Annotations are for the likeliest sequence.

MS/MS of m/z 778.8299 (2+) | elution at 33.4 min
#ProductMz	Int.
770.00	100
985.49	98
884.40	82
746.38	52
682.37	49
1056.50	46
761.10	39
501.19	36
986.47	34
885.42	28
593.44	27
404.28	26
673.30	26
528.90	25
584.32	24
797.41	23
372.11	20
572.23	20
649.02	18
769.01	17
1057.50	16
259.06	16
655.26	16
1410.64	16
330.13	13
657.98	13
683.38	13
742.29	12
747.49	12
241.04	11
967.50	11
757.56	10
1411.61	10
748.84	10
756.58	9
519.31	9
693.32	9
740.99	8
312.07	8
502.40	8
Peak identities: 404.28 (y3), 519.31 (y4), 682.37 (y5), 797.41 (y6), 884.40 (y7), 985.49 (y8), 1056.50 (y9), 528.90 (y9++), 593.44 (y10++), 657.98 (y11++), 372.11 (b3), 501.19 (b4), 572.23 (b5), 673.30 (b6), 1410.64 (b12), 259.06 (y2-NH3), 967.50 (y8-H2O), 584.32 (y10-H2O++), 649.02 (y11-H2O++), 655.26 (b6-H2O), 742.29 (b7-H2O), 770.00 (parent-H2O++), 683.38 (y5 isotope), 885.42 (y7 isotope), 986.47 (y8 isotope), 1057.50 (y9 isotope), 1411.61 (b12 isotope)
Possible identities:
1. (-17.03)-QMEEATSDYDKEK [0.99]
Formula: C64H97N15O28S; Explained intensity: 80%; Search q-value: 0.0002; Source protein: Chaperonin GroEL (groEL, A0A1E7YW66); Position in protein: 352-364

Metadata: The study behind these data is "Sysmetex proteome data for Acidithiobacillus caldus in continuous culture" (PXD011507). The sample comes from Acidithiobacillus caldus. Reference proteome of the acidophilic sulfur-oxidising bacterium Acidithiobacillus caldus grown axenically in continuous culture, part of a biomining project studying planktonic and biofilm cells of single and mixed acidophile cultures on chalcopyrite. Proteins were cut into peptides with trypsin. Measured on LTQ Orbitrap Elite (CID). MS2 resolution: low (0.5 m/z tolerance).